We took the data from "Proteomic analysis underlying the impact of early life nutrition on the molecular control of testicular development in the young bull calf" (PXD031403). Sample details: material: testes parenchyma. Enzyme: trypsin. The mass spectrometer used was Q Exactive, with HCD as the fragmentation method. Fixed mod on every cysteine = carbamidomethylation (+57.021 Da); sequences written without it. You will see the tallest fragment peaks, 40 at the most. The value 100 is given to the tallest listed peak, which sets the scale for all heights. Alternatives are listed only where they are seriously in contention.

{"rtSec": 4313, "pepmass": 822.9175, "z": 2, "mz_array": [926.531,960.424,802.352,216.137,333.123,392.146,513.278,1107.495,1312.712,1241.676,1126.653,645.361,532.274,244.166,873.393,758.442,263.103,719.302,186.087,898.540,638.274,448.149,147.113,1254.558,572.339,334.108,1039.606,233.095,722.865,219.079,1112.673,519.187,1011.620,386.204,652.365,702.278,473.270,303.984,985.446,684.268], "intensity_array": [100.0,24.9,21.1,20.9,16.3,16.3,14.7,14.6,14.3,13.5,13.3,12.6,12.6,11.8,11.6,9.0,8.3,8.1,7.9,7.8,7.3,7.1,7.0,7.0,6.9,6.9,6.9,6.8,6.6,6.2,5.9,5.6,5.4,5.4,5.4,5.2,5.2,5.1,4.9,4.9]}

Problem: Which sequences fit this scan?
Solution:
1. ANM(ox)ADSLPALLEQQK (0.99)

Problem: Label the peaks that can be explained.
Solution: 147.113 [y1], 186.087 [b2], 219.079 [int M(ox)A], 333.123 [b3], 334.108 [int M(ox)AD], 386.204 [y3-NH3], 448.149 [int NM(ox)AD], 519.187 [b5], 532.274 [y4], 645.361 [y5], 652.365 [int PALLEQ], 702.278 [b7-NH3], 719.302 [b7], 758.442 [y6], 926.531 [y8], 1039.606 [y9], 1126.653 [y10], 1241.676 [y11], 1312.712 [y12]